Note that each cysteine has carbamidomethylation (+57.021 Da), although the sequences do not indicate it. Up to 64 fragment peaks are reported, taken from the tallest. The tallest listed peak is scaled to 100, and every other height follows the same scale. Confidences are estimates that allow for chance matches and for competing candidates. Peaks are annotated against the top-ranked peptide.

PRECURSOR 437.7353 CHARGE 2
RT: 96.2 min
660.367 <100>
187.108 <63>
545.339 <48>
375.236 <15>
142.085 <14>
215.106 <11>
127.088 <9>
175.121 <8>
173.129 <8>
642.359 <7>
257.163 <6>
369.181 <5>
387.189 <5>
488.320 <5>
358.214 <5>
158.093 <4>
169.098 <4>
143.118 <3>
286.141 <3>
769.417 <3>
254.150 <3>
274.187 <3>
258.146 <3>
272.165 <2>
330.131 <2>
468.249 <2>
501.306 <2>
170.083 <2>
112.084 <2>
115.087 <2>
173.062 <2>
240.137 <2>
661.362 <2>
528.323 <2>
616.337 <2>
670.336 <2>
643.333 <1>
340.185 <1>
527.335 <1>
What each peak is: 175.121 -> y(1); 274.187 -> y(2); 375.236 -> y(3); 488.320 -> y(4); 545.339 -> y(5); 660.367 -> y(6); 215.106 -> b(2); 330.131 -> b(3); 158.093 -> y(1)-NH3; 257.163 -> y(2)-NH3; 358.214 -> y(3)-NH3; 527.335 -> y(5)-H2O; 528.323 -> y(5)-NH3; 642.359 -> y(6)-H2O; 643.333 -> y(6)-NH3; 187.108 -> a(2); 286.141 -> int. DGI; 387.189 -> int. DGIT
Peptide candidates:
1) DVDGITVR (secure)
Chemical formula: C36H63N11O14
Calculated monoisotopic mass: 873.4556 Da
Precursor error: +0.5 ppm
Precursor neutral mass: 873.456 Da
Order not fixed by the main ion series: D1-V2

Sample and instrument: The sample: organism: Hordeum vulgare; strain: Golden Promise; material: embryo; extract: phosphopeptide enrichment (HAMMOC, titania). The digesting enzyme was trypsin. The instrument used was TripleTOF 5600.